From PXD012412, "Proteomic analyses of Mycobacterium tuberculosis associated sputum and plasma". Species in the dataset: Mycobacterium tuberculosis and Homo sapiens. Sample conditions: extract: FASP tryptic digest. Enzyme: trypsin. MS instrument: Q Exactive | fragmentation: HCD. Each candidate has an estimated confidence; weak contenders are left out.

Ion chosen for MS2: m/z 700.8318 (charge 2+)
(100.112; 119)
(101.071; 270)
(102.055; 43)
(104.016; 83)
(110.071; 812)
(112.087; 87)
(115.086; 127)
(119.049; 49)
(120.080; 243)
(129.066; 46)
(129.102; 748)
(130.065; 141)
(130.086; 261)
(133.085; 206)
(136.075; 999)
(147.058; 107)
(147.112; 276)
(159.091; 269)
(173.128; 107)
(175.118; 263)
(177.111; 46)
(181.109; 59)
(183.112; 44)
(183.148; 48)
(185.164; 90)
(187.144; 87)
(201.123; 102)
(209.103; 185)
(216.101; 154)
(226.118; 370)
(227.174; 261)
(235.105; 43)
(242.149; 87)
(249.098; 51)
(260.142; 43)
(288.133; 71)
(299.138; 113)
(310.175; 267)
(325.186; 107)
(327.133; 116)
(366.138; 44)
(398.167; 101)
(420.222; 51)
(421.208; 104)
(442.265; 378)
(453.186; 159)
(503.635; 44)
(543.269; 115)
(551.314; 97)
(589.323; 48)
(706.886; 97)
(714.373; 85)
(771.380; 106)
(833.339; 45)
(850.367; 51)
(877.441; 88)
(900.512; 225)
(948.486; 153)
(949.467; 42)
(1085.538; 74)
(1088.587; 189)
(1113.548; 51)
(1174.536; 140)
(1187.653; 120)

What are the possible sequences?
1. WEHAYYLQYK (firm, 99%)

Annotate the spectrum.
imm(Q) (101.071) | imm(E) (102.055) | imm(H) (110.071) | y1-18 (129.102) | y1-17 (130.086) | imm(Y) (136.075) | y1 (147.112) | imm(W) (159.091) | a2 (288.133) | y2 (310.175) | AYY internal (398.167) | y3-18 (420.222) | y3-17 (421.208) | b3 (453.186) | y8(2+) (543.269) | y4 (551.314) | y5 (714.373) | y6 (877.441) | y7 (948.486) | y8 (1085.538)

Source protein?
Superoxide dismutase [Mn], mitochondrial (SOD2, P04179, Homo sapiens), residues 185 to 194.

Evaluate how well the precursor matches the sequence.
Calculated m/z 700.8353 implies an error of -5.0 ppm.

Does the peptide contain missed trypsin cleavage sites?
Zero missed sites.